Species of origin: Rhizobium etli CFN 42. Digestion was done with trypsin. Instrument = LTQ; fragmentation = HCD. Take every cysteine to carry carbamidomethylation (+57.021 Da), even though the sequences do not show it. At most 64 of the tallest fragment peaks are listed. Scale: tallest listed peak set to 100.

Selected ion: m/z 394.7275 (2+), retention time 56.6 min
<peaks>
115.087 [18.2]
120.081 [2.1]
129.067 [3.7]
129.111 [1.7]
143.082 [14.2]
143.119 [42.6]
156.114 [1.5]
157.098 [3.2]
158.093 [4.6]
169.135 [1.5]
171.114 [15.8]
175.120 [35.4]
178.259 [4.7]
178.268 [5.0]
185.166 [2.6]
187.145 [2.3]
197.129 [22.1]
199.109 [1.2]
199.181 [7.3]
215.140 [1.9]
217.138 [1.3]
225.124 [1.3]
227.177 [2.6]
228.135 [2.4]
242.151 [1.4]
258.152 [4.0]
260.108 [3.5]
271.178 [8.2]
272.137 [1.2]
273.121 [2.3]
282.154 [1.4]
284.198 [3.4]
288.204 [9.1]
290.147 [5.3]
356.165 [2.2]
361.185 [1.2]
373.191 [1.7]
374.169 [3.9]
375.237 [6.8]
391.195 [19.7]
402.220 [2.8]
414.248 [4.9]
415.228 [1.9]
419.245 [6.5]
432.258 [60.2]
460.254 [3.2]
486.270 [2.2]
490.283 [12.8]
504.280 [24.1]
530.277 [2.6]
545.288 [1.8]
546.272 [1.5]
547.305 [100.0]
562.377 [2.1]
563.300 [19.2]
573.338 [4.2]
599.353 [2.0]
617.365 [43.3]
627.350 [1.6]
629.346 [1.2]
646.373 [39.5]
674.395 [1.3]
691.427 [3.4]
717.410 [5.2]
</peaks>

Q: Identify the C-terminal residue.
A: Arginine, R.

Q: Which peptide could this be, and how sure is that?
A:
- AAVGAMLR 99%

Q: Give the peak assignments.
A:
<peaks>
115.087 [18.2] [a2+]
120.081 [2.1] [none]
129.067 [3.7] [int GA]
129.111 [1.7] [none]
143.082 [14.2] [b2+]
143.119 [42.6] [int AV-CO]
156.114 [1.5] [none]
157.098 [3.2] [int VG]
158.093 [4.6] [y1-NH3+]
169.135 [1.5] [none]
171.114 [15.8] [int AV]
175.120 [35.4] [y1+]
178.259 [4.7] [none]
178.268 [5.0] [none]
185.166 [2.6] [none]
187.145 [2.3] [none]
197.129 [22.1] [none]
199.109 [1.2] [none]
199.181 [7.3] [none]
215.140 [1.9] [none]
217.138 [1.3] [none]
225.124 [1.3] [none]
227.177 [2.6] [none]
228.135 [2.4] [int AVG]
242.151 [1.4] [b3+]
258.152 [4.0] [none]
260.108 [3.5] [int GAM]
271.178 [8.2] [y2-NH3+]
272.137 [1.2] [none]
273.121 [2.3] [none]
282.154 [1.4] [none]
284.198 [3.4] [none]
288.204 [9.1] [y2+]
290.147 [5.3] [none]
356.165 [2.2] [none]
361.185 [1.2] [none]
373.191 [1.7] [int GAML]
374.169 [3.9] [none]
375.237 [6.8] [none]
391.195 [19.7] [none]
402.220 [2.8] [y3-NH3+]
414.248 [4.9] [none]
415.228 [1.9] [none]
419.245 [6.5] [y3+]
432.258 [60.2] [none]
460.254 [3.2] [none]
486.270 [2.2] [none]
490.283 [12.8] [y4+]
504.280 [24.1] [none]
530.277 [2.6] [y5-NH3+]
545.288 [1.8] [none]
546.272 [1.5] [none]
547.305 [100.0] [y5+]
562.377 [2.1] [none]
563.300 [19.2] [none]
573.338 [4.2] [none]
599.353 [2.0] [none]
617.365 [43.3] [none]
627.350 [1.6] [none]
629.346 [1.2] [y6-NH3+]
646.373 [39.5] [y6+]
674.395 [1.3] [none]
691.427 [3.4] [none]
717.410 [5.2] [y7+]
</peaks>